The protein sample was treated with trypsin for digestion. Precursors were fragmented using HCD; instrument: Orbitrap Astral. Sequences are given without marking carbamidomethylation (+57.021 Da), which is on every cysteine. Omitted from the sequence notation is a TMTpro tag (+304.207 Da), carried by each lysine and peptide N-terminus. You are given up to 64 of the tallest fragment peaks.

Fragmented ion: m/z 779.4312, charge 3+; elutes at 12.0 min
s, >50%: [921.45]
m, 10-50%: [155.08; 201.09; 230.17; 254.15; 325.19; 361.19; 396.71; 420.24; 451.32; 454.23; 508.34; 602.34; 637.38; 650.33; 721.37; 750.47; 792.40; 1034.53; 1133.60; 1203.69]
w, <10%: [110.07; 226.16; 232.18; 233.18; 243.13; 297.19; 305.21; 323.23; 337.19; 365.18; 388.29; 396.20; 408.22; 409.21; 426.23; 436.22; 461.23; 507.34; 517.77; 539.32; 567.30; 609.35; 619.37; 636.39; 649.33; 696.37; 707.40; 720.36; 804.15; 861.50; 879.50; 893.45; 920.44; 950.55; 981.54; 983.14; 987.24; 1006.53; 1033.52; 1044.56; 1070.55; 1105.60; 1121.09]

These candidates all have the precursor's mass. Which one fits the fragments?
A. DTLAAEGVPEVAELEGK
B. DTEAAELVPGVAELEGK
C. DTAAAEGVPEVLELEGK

B, namely DTEAAELVPGVAELEGK.

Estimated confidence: 99%
Labelled peaks: 451.32: y1, 508.34: y2, 637.38: y3, 750.47: y4, 879.50: y5, 950.55: y6, 1203.69: y9, 602.34: y9^2, 420.24: b1, 650.33: b3, 721.37: b4, 792.40: b5, 921.45: b6, 1034.53: b7, 1133.60: b8, 619.37: y3-18, 861.50: y5-18, 893.45: a6, 1006.53: a7, 1105.60: a8, 155.08: internal-PG, 201.09: internal-EA, 243.13: internal-EL, 254.15: internal-VPG, 325.19: internal-PGVA, 454.23: internal-PGVAE, 305.21: whole tag